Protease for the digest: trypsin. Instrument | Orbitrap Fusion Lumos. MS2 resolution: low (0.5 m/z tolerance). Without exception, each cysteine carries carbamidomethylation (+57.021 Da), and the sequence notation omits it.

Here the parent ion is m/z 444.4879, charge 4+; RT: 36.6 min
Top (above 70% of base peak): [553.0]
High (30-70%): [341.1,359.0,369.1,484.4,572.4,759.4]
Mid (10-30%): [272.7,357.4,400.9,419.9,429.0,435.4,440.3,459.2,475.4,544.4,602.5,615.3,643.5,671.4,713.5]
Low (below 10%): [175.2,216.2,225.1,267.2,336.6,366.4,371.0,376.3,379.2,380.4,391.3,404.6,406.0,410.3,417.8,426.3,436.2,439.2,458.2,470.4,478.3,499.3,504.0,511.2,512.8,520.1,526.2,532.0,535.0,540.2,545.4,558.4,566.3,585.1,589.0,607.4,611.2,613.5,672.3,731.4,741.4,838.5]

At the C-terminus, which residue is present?
That is arginine (R).

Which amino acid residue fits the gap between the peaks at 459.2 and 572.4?
They sit 113.2 apart, and that matches leucine or isoleucine (L/I) (residue mass 113.1).

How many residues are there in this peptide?
15 residues in total.

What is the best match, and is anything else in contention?
SRTNIVHESYIGRSR [confident, 99%]

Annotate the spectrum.
y1 at 175.2; a2 at 216.2; y9^3 at 369.1; y7^2 at 419.9; precursor-H2O^4 at 440.3; b4 at 459.2; y4 at 475.4; y8^2 at 484.4; b9^2 at 512.8; y9^2 at 553.0; b5 at 572.4; y10^2 at 602.5; a6 at 643.5; b6 at 671.4; b6 M+1 at 672.3; y7 at 838.5